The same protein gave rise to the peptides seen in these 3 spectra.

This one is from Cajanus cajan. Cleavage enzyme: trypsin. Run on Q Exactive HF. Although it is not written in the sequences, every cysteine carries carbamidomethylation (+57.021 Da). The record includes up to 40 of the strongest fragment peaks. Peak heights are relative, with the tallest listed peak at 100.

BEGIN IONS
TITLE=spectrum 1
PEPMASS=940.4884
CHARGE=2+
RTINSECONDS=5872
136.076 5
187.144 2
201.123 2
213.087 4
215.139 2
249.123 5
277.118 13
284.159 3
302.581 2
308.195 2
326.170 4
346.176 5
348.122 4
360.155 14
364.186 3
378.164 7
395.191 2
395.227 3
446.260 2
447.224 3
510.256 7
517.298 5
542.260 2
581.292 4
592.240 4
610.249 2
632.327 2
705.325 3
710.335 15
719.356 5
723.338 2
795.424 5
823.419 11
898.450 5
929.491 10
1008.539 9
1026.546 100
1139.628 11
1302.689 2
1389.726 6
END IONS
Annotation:
m/z 136.076: Y immonium
m/z 187.144: int TL-CO
m/z 201.123: int LS
m/z 215.139: int TL
m/z 249.123: a2
m/z 277.118: b2
m/z 308.195: int LPP
m/z 346.176: int LSY-H2O
m/z 360.155: b3-H2O
m/z 364.186: int LSY
m/z 378.164: b3
m/z 395.227: int PPLS
m/z 446.260: y4
m/z 510.256: int PPLSD
m/z 517.298: y5
m/z 581.292: int PPLSDA
m/z 632.327: y6
m/z 719.356: y7
m/z 723.338: b6-H2O
m/z 929.491: y9
m/z 1008.539: y10-H2O
m/z 1026.546: y10
m/z 1139.628: y11
m/z 1302.689: y12
m/z 1389.726: y13
Likeliest peptide: FETLSYLPPLSDAELGK (0.99)

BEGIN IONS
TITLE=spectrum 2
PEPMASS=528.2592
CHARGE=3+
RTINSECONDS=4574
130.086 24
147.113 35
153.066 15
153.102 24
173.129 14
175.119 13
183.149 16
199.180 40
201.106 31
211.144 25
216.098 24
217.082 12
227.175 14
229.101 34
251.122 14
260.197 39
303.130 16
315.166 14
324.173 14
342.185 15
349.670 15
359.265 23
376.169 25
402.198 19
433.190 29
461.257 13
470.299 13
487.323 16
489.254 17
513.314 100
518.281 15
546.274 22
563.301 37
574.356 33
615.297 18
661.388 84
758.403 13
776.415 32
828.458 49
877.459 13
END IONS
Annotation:
m/z 130.086: y1-NH3
m/z 147.113: y1
m/z 183.149: a2
m/z 201.106: int PM-CO
m/z 211.144: b2
m/z 216.098: int SQ
m/z 217.082: int TD
m/z 229.101: int PM
m/z 260.197: y2
m/z 303.130: int SSQ
m/z 315.166: int SQV
m/z 324.173: b3-H2O
m/z 342.185: b3
m/z 359.265: y3
m/z 376.169: int PMF
m/z 402.198: int SSQV
m/z 433.190: int PMFG
m/z 461.257: a4
m/z 470.299: y4-NH3
m/z 487.323: y4
m/z 489.254: b4
m/z 518.281: a5
m/z 546.274: b5
m/z 574.356: y5
m/z 661.388: y6
m/z 758.403: y7-H2O
m/z 776.415: y7
m/z 877.459: y8
Likeliest peptide: LPMFGCTDSSQVLK (0.99)

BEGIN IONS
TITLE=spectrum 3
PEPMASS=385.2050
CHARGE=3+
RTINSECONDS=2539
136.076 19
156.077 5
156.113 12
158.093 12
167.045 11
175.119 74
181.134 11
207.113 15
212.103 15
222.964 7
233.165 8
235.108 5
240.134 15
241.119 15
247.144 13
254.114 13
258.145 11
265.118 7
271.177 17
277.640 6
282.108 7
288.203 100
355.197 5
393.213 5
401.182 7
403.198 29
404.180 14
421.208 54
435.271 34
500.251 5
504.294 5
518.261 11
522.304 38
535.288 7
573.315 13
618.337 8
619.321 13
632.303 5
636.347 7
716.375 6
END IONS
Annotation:
m/z 136.076: Y immonium
m/z 158.093: y1-NH3
m/z 175.119: y1
m/z 207.113: int SF-CO
m/z 212.103: int PN
m/z 235.108: int SF
m/z 240.134: b2-H2O
m/z 241.119: b2-NH3
m/z 258.145: b2
m/z 271.177: y2-NH3
m/z 288.203: y2
m/z 393.213: a3
m/z 403.198: b3-H2O
m/z 404.180: b3-NH3
m/z 421.208: b3
m/z 435.271: y3
m/z 500.251: b4-H2O
m/z 504.294: y4-H2O
m/z 518.261: b4
m/z 522.304: y4
m/z 618.337: y5-H2O
m/z 619.321: y5-NH3
m/z 632.303: b5
m/z 636.347: y5
m/z 716.375: y6-NH3
Likeliest peptide: KEYPNSFIR (0.99)

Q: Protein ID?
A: Ribulose bisphosphate carboxylase small subunit, chloroplastic (RBCS, A0A151T097).

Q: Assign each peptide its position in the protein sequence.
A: FETLSYLPPLSDAELGK (67-83), LPMFGCTDSSQVLK (127-140), KEYPNSFIR (147-155).

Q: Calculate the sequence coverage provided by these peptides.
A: 22% coverage, from 40 of 178 residues.